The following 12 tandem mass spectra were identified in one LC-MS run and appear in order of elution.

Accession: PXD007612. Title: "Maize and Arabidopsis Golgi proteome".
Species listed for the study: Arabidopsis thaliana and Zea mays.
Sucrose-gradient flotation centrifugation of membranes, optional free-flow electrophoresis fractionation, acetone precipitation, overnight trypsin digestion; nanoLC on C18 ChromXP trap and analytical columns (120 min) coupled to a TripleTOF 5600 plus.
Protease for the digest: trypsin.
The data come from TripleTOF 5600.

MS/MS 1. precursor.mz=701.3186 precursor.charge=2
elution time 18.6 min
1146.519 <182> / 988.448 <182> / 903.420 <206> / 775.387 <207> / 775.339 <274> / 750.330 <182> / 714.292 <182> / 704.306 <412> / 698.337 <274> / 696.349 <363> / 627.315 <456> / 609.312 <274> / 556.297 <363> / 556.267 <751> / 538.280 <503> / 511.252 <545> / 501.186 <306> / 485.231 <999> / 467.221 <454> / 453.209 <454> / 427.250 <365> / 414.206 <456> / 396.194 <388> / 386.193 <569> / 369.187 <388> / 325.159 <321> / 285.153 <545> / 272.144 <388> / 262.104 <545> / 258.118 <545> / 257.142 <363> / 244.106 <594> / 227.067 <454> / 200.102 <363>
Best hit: EAAAAAAAAGEGAQEN
Confidence: 90%
Cleavages seen: 6 of 15
Matched peaks:
- 200.10: AQ internal
- 262.10: y2
- 285.15: AAAA internal
- 325.16: b4-H2O
- 396.19: b5-H2O
- 414.21: b5
- 467.22: b6-H2O
- 485.23: b6
- 501.19: y5-NH3
- 538.28: b7-H2O
- 556.27: b7
- 609.31: b8-H2O
- 627.32: b8
- 698.34: b9
- 704.31: y7
- 775.34: y8
- 988.45: y11

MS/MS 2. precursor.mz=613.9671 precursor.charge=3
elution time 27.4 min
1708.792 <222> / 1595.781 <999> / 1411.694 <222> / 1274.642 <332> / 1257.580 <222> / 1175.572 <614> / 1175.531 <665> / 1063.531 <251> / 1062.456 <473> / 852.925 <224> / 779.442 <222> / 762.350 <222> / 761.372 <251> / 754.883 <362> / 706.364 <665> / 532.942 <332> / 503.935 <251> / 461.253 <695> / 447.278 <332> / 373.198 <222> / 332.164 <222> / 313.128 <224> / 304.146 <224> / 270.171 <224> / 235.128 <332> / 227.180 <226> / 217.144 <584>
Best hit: MLSPHVLGEDHYNTAR
Confidence: 99%
Cleavages seen: 9 of 15
Matched peaks:
- 217.14: a2
- 304.15: y5-NH3++
- 332.16: b3
- 447.28: PHVL internal
- 461.25: y4
- 706.36: y12++
- 754.88: y13++
- 761.37: y6
- 1062.46: y9
- 1175.53: y10
- 1257.58: y11-NH3
- 1274.64: y11
- 1411.69: y12
- 1595.78: y14
- 1708.79: y15

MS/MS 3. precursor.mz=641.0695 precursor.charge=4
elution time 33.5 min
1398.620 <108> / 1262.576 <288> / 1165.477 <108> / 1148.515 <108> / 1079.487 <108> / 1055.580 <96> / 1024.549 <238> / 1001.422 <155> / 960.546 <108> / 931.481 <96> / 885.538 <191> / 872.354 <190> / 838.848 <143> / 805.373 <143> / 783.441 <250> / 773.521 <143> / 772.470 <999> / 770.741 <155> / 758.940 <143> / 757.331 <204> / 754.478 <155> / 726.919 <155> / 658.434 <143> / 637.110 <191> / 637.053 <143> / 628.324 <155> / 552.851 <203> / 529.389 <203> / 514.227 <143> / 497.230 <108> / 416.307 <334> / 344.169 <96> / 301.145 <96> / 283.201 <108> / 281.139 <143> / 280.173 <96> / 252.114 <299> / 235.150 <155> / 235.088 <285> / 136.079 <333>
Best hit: NHYVEGGDAGNRENYINELIKR
Confidence: 90%
Cleavages seen: 10 of 21
Matched peaks:
- 136.08: imm(Y)
- 235.09: b2-NH3
- 252.11: b2
- 416.31: y3
- 497.23: b4-NH3
- 514.23: b4
- 529.39: y4
- 658.43: y5
- 754.48: y6-H2O
- 757.33: b7
- 770.74: y20+++
- 772.47: y6
- 838.85: b15++
- 872.35: b8
- 885.54: y7
- 931.48: y16++
- 1024.55: y18++

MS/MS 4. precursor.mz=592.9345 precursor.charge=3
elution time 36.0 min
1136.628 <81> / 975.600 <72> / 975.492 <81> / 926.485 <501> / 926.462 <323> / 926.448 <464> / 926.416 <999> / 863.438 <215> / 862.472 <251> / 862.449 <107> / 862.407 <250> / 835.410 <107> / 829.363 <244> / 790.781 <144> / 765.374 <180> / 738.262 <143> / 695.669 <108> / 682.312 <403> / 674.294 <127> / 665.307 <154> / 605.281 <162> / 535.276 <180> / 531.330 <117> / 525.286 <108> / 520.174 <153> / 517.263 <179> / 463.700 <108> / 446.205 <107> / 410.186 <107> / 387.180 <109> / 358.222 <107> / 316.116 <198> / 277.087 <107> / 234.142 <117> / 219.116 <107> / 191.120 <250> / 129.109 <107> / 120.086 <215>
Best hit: AFADEM[+15.9949]GIPFM[+15.9949]ETSAK
Confidence: 90%
Cleavages seen: 6 of 15
Matched peaks:
- 191.12: a2
- 219.12: b2
- 387.18: b4-H2O
- 463.70: y8++
- 517.26: y5-H2O
- 535.28: y5
- 665.31: y6-NH3
- 682.31: y6
- 738.26: b7
- 765.37: y7-CH4SO
- 829.36: y7
- 862.41: y8-CH4SO
- 926.42: y8
- 975.49: y9-CH4SO

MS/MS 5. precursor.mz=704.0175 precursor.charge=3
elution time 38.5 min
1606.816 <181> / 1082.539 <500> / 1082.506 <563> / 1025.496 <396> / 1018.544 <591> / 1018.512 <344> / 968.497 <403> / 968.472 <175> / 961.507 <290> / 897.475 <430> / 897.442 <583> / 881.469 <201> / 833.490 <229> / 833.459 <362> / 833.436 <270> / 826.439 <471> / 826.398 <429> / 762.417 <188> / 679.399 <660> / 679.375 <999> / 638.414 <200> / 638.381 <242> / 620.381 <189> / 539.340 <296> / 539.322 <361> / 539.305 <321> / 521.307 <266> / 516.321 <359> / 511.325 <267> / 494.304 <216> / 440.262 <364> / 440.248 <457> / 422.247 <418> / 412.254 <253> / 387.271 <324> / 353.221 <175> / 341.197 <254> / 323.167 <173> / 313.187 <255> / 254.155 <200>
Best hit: VSGPVVVADGM[+15.9949]GGAAM[+15.9949]YELVR
Confidence: 99%
Cleavages seen: 12 of 20
Matched peaks:
- 323.17: b4-H2O
- 353.22: GPVV internal
- 387.27: y3
- 412.25: a5
- 422.25: b5-H2O
- 440.25: b5
- 511.33: a6
- 516.32: y4
- 521.31: b6-H2O
- 539.32: b6
- 620.38: b7-H2O
- 638.38: b7
- 679.38: y5
- 762.42: y6-CH4SO
- 826.40: y6
- 833.46: y7-CH4SO
- 881.47: b10
- 897.44: y7
- 961.51: y9-CH4SO
- 968.50: y8
- 1025.50: y9
- 1082.54: y10

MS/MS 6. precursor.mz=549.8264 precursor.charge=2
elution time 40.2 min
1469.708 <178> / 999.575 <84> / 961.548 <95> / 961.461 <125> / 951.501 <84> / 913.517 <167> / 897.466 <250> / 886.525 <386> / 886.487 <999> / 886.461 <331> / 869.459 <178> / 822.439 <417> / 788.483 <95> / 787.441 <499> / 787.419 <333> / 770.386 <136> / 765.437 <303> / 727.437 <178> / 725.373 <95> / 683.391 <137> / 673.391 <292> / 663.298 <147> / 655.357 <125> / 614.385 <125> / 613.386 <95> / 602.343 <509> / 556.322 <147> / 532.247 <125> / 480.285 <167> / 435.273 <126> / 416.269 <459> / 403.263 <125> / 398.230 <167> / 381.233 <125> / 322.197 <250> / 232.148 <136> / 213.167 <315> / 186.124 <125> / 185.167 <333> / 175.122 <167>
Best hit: VLVNAWALGR
Confidence: 98%
Cleavages seen: 8 of 9
Matched peaks:
- 175.12: y1
- 185.17: a2
- 213.17: b2
- 232.15: y2
- 416.27: y4
- 480.29: b5-NH3
- 602.34: y5
- 673.39: y6
- 683.39: b6
- 770.39: y7-NH3
- 787.42: y7
- 869.46: y8-NH3
- 886.49: y8
- 999.58: y9

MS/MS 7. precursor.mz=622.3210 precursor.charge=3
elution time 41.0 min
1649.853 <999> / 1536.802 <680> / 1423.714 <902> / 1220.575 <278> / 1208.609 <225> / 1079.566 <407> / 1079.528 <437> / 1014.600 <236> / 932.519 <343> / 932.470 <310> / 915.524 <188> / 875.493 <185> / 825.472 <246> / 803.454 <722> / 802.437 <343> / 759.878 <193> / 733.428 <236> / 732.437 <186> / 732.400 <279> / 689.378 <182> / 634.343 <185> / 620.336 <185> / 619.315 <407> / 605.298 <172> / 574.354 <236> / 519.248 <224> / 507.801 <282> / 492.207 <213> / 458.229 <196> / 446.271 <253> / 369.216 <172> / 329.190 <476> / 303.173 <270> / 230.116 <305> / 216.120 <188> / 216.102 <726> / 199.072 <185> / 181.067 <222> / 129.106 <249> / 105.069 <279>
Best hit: SQILSQEFGWDKDLAK
Confidence: 99%
Cleavages seen: 10 of 15
Matched peaks:
- 129.11: y1-H2O
- 199.07: b2-NH3
- 216.10: b2
- 329.19: b3
- 446.27: y4
- 458.23: y8-NH3++
- 574.35: y5
- 689.38: y6
- 759.88: y13-H2O++
- 825.47: y14++
- 875.49: y7
- 932.47: y8
- 1079.57: y9
- 1208.61: y10
- 1423.71: y12
- 1536.80: y13
- 1649.85: y14

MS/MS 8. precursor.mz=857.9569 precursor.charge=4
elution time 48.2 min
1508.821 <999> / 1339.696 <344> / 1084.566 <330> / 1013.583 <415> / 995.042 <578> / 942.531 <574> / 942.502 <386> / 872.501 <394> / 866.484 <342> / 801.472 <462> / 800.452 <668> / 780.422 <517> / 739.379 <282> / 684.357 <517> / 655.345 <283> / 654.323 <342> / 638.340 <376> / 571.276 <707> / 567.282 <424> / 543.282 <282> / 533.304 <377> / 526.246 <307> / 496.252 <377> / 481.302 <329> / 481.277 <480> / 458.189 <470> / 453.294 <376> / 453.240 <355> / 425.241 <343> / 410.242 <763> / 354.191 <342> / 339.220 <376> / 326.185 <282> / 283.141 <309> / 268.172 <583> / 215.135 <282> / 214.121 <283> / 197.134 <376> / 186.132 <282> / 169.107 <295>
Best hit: NVEDLILSVGSGGGAAPVAAAAPAGGAAAAAAPAVEEKK
Confidence: 90%
Cleavages seen: 10 of 38
Matched peaks:
- 197.13: PV internal
- 214.12: b2
- 268.17: APV internal
- 283.14: PAGG internal
- 410.24: PVAAA internal
- 458.19: b4
- 481.28: PVAAAA internal
- 526.25: PAVEE internal
- 533.30: y4
- 543.28: a5
- 571.28: b5
- 684.36: b6
- 780.42: b7-NH3
- 800.45: y7
- 866.48: b8-H2O
- 942.53: y9
- 995.04: y23++
- 1013.58: y10
- 1508.82: y17

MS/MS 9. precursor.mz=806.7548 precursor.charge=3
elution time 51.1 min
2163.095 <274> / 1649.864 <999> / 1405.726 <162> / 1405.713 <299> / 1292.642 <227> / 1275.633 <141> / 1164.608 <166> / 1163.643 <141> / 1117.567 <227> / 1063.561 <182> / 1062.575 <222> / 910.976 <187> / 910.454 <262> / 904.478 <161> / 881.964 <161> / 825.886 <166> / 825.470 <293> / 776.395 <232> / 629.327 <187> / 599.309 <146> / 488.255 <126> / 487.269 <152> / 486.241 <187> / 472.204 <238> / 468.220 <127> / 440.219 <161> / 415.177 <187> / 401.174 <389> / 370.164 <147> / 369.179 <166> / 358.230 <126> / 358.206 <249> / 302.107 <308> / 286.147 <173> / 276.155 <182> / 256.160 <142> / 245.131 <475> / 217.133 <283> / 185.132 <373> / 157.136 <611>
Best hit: ALADDIGIPFLETSAKDATNVEK
Confidence: 99%
Cleavages seen: 13 of 22
Matched peaks:
- 157.14: a2
- 185.13: b2
- 245.13: y4++
- 256.16: b3
- 276.16: y2
- 358.21: y3-NH3
- 401.17: DDIG internal
- 468.22: b5-H2O
- 488.26: y9++
- 599.31: b6
- 776.40: y7
- 881.96: y16++
- 904.48: y8
- 910.45: y17++
- 1062.58: y10
- 1063.56: b21-NH3++
- 1117.57: y21++
- 1275.63: y12-NH3
- 1292.64: y12
- 1405.71: y13
- 1649.86: y15
- 2163.10: y20

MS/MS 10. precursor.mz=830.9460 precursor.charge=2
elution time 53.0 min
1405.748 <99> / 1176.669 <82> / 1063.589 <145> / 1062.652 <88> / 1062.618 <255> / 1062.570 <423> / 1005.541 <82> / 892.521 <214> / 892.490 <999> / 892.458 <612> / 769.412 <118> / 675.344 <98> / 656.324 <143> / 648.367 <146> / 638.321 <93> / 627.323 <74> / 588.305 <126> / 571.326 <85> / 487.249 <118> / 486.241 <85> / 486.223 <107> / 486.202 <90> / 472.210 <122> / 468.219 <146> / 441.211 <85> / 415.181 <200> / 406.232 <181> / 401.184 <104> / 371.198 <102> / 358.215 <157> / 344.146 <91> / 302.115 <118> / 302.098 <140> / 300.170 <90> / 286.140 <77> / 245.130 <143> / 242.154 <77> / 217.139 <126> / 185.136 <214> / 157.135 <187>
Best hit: ALADDIGIPFLETSAK
Confidence: 99%
Cleavages seen: 9 of 15
Matched peaks:
- 157.14: a2
- 185.14: b2
- 217.14: PF-CO internal
- 245.13: PF internal
- 286.14: DIG internal
- 302.10: ADD internal
- 344.15: DDI internal
- 358.22: IPF internal
- 371.20: b4
- 406.23: y4
- 415.18: LADD internal
- 468.22: b5-H2O
- 486.22: b5
- 588.31: PFLET internal
- 638.32: b7-H2O
- 648.37: y6
- 656.32: b7
- 675.34: PFLETS internal
- 769.41: b8
- 892.49: y8
- 1005.54: y9
- 1062.57: y10
- 1063.59: y10 isotope
- 1405.75: y13

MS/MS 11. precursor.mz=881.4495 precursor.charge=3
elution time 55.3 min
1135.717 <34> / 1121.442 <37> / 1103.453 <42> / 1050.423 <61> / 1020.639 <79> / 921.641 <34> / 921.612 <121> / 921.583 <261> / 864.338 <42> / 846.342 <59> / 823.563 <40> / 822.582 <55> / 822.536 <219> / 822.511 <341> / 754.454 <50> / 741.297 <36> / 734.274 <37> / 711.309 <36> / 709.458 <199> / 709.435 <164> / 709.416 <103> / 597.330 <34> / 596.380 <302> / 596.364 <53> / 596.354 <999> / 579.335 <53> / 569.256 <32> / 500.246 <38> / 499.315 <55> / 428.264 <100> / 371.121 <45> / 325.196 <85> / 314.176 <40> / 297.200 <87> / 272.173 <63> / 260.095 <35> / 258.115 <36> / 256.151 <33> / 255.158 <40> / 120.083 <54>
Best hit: GFMGDDQLGEALEGSDVVIIPAGVPR
Confidence: 90%
Cleavages seen: 12 of 25
Matched peaks:
- 120.08: imm(F)
- 272.17: y2
- 314.18: EAL internal
- 428.26: y4
- 499.32: y5
- 579.34: y6-NH3
- 596.35: y6
- 709.44: y7
- 822.51: y8
- 846.34: b8-H2O
- 864.34: b8
- 921.58: y9
- 1020.64: y10
- 1050.42: b10
- 1103.45: b11-H2O
- 1121.44: b11
- 1135.72: y11

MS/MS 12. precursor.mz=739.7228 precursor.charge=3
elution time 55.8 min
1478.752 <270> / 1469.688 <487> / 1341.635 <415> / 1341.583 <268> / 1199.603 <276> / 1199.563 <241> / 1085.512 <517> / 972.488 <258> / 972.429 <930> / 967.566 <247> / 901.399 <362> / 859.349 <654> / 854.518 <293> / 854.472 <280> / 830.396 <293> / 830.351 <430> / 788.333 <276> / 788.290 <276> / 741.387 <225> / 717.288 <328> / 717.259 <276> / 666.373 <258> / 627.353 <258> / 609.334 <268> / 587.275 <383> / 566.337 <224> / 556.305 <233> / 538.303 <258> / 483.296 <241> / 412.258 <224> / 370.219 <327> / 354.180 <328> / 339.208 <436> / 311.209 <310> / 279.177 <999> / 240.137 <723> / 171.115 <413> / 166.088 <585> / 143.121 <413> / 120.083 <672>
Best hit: GISVGAAANLLAAGGEKDDDIIF
Confidence: 90%
Cleavages seen: 8 of 22
Matched peaks:
- 120.08: imm(F)
- 143.12: a2
- 166.09: y1
- 171.12: b2
- 240.14: b3-H2O
- 279.18: y2
- 339.21: b4-H2O
- 412.26: ANLL internal
- 538.30: b7-H2O
- 556.31: b7
- 609.33: b8-H2O
- 627.35: b8
- 741.39: b9
- 854.47: b10
- 967.57: b11